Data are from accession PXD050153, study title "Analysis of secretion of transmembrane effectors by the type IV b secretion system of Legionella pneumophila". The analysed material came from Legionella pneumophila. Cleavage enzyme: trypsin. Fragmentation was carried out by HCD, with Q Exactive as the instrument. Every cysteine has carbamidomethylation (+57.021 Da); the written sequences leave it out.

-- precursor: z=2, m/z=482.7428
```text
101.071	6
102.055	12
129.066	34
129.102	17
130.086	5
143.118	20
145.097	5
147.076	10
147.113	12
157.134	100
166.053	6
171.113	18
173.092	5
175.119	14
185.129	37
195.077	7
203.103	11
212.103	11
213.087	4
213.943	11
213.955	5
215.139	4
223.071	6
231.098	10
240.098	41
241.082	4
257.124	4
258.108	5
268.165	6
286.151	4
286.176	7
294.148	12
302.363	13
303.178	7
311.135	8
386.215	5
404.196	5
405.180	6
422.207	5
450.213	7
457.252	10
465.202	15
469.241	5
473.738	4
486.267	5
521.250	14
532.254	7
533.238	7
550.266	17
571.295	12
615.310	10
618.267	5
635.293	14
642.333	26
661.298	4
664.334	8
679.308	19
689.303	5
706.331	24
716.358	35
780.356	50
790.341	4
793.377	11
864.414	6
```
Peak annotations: y1 147.113 | y2 294.148 | y3 422.207 | y4 550.266 | y5 679.308 | y6 780.356 | b2 185.129 | b3 286.176 | y1-H2O 129.102 | y1-NH3 130.086 | y3-H2O 404.196 | y3-NH3 405.180 | y4-CH4SO 486.267 | y4-H2O 532.254 | y4-NH3 533.238 | y5-CH4SO 615.310 | y5-H2O 661.298 | y6-CH4SO 716.358 | b3-H2O 268.165 | a2 157.134 | precursor-H2O^2+ 473.738 | immonium Q 101.071 | immonium E 102.055
Top hit: ALTEQQM(+15.99)K (confidence 0.99)
Calculated monoisotopic mass: 963.4695 Da | Cleavage: one end was not made by the enzyme | Residues the ladder does not order: A1-L2